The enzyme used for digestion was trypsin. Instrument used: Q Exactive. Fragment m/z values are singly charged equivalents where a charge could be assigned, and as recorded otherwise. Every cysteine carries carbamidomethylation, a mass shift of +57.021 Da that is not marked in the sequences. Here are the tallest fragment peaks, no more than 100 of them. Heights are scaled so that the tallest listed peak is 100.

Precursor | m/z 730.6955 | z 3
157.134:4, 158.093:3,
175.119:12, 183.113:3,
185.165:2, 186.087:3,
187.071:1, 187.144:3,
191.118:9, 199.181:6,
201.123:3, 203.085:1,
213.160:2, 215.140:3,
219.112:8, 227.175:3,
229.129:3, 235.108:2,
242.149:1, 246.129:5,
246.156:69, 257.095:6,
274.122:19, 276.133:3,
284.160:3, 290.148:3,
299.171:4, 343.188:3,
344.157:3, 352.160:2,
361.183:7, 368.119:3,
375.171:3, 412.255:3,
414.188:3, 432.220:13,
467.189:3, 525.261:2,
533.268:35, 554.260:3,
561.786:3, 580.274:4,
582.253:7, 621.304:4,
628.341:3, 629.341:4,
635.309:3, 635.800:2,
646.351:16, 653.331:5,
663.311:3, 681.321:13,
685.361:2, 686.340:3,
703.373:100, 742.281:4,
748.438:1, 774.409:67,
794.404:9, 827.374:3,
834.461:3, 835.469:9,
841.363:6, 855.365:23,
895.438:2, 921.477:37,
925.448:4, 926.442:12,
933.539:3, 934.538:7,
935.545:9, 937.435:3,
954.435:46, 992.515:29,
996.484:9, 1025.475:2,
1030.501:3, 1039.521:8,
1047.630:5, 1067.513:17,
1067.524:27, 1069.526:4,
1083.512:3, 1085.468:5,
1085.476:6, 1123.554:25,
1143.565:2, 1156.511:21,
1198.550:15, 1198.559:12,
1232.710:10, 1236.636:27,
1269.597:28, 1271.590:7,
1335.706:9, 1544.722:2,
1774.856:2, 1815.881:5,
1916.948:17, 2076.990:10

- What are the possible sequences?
  1. ICTLDDHVLMAFAGLTADAR (secure, 99%)

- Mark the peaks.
  y1-NH3 158.093
y1 175.119
internal VL-CO 185.165
internal AD 187.071
internal TL-CO 187.144
internal AF-CO 191.118
internal MA 203.085
internal VL 213.160
internal TL 215.140
internal AF 219.112
y2-NH3 229.129
internal AGL 242.149
a2 246.129
y2 246.156
b2 274.122
internal FAG 276.133
internal AFA 290.148
y7-H2O^2 343.188
y3-NH3 344.157
internal DHV 352.160
y3 361.183
internal DDH 368.119
b3 375.171
y4 432.220
internal DDHV 467.189
b9-H2O^2 525.261
y5 533.268
y6-H2O 628.341
y6 646.351
y7-H2O 685.361
y7-NH3 686.340
y7 703.373
y8 774.409
y15^2 794.404
a7 827.374
b7 855.365
y9 921.477
a8 926.442
b8 954.435
y10 992.515
a9 1039.521
b9 1067.524
y11 1123.554
b10 1198.559
y12 1236.636
b11 1269.597
y13 1335.706
b14 1544.722
y18 1916.948
y19 2076.990